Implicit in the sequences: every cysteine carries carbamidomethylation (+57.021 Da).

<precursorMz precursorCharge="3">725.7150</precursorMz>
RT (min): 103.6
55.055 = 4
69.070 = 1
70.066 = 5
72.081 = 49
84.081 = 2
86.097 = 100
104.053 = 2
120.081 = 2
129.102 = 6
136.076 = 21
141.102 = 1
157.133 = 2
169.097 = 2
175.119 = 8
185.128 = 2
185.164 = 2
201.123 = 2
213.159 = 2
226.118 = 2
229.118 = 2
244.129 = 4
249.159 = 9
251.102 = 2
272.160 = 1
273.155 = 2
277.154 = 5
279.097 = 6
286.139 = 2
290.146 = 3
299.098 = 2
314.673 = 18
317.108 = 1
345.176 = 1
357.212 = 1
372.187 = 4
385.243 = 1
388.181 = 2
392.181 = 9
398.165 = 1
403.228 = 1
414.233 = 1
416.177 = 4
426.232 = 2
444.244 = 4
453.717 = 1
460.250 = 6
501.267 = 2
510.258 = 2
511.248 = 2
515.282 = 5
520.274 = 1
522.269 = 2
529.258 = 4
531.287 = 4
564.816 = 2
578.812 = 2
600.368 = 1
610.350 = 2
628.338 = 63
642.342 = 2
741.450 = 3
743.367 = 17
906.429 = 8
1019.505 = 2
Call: DKTVAIIDGSGVLYDPAGLDR, probability 0.99
Mods: none
Molecular formula: C95H155N25O33
Precursor error: +0.6 ppm
Backbone bonds with an ion: 14 of 20
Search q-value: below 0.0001
Protein: NAD-specific glutamate dehydrogenase (CNAG_00879, J9VU39)
Order taken from the database: D1-K2, D8-V12
Marked peaks: imm(P) = 70.066, imm(V) = 72.081, imm(K-NH3) = 84.081, imm(L/I) = 86.097, imm(Y) = 136.076, int PA-CO = 141.102, int AI-CO = 157.133, int PA = 169.097, y1 = 175.119, int AI = 185.128, int VL-CO = 185.164, int TV = 201.123, int VL = 213.159, b2-H2O = 226.118, int ID = 229.118, b2 = 244.129, int LY-CO = 249.159, int YD-CO = 251.102, int TVA = 272.160, int LY = 277.154, int YD = 279.097, int IDG = 286.139, y2 = 290.146, y6++ = 314.673, int DGSG = 317.108, b3 = 345.176, int SGVL = 357.212, y7++ = 372.187, int TVAI = 385.243, int LYD = 392.181, y3 = 403.228, b4-H2O = 426.232, b4 = 444.244, y8++ = 453.717, y4 = 460.250, y9++ = 510.258, b5 = 515.282, b11-H2O++ = 520.274, y5 = 531.287, b12++ = 578.812, b6-H2O = 610.350, y6 = 628.338, b7 = 741.450, y7 = 743.367, y8 = 906.429, y9 = 1019.505

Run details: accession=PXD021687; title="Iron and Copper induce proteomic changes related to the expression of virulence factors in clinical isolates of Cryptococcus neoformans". Taxon: Cryptococcus neoformans VNI. Recorded for this sample: strain: clinical isolate 2807 (VNI); material: cytoplasmic protein extract of yeast cells; medium: minimal medium. For digestion, trypsin was used. The mass spectrometer was Q Exactive HF.